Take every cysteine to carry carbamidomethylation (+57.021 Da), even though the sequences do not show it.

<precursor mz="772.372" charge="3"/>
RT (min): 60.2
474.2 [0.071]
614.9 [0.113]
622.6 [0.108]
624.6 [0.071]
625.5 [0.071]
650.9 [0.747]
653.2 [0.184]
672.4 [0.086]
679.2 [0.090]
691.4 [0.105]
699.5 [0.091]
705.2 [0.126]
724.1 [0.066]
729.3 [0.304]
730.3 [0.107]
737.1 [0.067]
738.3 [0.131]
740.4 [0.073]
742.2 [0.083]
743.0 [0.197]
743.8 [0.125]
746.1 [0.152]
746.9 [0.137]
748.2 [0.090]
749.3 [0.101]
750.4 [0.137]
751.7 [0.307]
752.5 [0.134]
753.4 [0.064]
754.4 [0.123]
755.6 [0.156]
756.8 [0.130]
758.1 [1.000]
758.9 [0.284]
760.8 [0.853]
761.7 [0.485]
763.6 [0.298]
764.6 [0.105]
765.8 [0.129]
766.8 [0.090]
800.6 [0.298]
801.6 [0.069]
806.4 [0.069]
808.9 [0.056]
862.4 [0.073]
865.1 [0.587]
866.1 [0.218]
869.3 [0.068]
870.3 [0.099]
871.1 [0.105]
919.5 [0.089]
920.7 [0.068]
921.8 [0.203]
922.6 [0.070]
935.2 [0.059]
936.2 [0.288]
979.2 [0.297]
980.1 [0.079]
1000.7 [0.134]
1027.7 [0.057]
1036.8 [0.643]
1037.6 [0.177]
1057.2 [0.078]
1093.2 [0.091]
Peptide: (+43.01)-SIDDLEDQLYHQLEQNRR
Posterior probability: 75%
Competing matches: none
Assigned peaks: 1036.8 (y16²⁺); 865.1 (y13²⁺); 729.3 (y17³⁺); 800.6 (y12²⁺); 979.2 (y15²⁺); 936.2 (b15²⁺); 921.8 (y14²⁺); 743.0 (y11²⁺); 653.2 (y15³⁺); 614.9 (y14³⁺); 622.6 (y9²⁺); 1093.2 (y17²⁺); 679.2 (y10²⁺); 474.2 (b4)

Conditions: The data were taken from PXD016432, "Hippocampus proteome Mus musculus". The origin of the sample is Mus musculus. The proteins underwent trypsin digestion. Tandem mass spectra were obtained on Orbitrap Fusion ETD by means of CID fragmentation. Expect fragment mass errors of up to 0.5 m/z.